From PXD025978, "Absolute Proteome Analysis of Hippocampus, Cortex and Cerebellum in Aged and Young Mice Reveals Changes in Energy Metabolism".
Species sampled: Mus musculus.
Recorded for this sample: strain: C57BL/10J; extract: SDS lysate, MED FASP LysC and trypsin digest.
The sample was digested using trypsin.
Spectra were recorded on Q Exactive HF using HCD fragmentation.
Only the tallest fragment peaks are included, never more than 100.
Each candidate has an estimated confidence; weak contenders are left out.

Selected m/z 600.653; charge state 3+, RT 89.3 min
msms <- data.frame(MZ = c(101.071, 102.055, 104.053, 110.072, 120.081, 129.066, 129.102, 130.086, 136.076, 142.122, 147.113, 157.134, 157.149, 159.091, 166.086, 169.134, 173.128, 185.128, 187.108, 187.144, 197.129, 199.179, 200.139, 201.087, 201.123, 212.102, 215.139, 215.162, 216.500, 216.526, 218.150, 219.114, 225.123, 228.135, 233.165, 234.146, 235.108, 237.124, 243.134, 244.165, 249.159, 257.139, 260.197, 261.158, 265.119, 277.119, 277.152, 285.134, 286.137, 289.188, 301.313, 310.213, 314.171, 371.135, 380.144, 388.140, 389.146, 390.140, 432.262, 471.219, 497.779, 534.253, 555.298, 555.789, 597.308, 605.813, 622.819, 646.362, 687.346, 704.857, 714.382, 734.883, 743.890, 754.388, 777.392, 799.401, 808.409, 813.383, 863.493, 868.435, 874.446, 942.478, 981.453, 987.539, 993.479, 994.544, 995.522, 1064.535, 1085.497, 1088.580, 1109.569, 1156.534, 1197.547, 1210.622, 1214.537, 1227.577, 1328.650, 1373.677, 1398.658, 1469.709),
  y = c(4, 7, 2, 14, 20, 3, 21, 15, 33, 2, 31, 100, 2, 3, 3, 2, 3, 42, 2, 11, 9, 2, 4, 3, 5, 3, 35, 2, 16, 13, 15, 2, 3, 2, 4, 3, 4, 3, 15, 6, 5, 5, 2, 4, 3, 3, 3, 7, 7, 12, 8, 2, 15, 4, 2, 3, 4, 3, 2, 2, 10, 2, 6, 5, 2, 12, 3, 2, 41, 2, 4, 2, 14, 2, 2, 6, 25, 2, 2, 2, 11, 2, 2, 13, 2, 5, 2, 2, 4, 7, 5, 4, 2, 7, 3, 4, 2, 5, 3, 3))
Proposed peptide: AIEIYTDMGRFTIAAK
Est. probability: 0.99
Mods: none
Formula: C81H130N20O24S
Cleavages seen: 11 of 15
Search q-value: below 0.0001
From protein: Alpha-soluble NSF attachment protein (Napa, Q9DB05)
Neutral mass: 1798.937 Da
Annotation:
mz,ion
147.113,y(1)
218.150,y(2)
289.188,y(3)
863.493,y(8)
432.262,y(8)++
994.544,y(9)
497.779,y(9)++
1109.569,y(10)
555.298,y(10)++
1210.622,y(11)
605.813,y(11)++
1373.677,y(12)
687.346,y(12)++
743.890,y(13)++
808.409,y(14)++
185.128,b(2)
314.171,b(3)
1398.658,b(12)
129.102,y(1)-H2O
130.086,y(1)-NH3
200.139,y(2)-H2O
201.123,y(2)-NH3
597.308,y(11)-NH3++
734.883,y(13)-H2O++
799.401,y(14)-H2O++
157.134,a(2)
187.144,int(TI-CO)
197.129,int(TI-H2O)
215.139,int(TI)
225.123,int(IE-H2O)
237.124,int(YT-CO)
243.134,int(IE)
249.159,int(IY-CO)
265.119,int(YT)
277.152,int(IY)
380.144,int(YTD)
102.055,imm E
104.053,imm M
120.081,imm F
136.076,imm Y